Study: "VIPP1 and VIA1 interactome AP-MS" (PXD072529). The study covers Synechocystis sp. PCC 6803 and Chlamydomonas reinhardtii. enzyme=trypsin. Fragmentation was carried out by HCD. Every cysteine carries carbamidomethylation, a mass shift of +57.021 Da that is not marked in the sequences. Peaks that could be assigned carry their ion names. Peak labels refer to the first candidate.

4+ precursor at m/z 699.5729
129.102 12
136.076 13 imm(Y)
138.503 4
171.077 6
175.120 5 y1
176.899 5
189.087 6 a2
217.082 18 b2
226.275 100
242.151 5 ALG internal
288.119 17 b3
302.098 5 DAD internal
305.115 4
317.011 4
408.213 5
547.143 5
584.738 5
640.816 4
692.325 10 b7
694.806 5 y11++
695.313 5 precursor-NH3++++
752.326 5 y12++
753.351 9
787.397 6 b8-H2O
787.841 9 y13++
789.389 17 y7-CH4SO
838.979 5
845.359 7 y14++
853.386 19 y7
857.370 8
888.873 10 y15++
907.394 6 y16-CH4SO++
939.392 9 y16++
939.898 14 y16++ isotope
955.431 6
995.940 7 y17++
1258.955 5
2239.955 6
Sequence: TDALGAYLLTSDADEYDKPFM[+15.9949]TGER (prob. 99%)
Molecular formula: C121H183N29O45S | Theoretical neutral mass: 2794.2644 Da | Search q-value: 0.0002 | Observed mass: 2794.262 Da | Residues whose order the peaks leave open: T1-D2, L4-Y7, E15-K18, P19-E24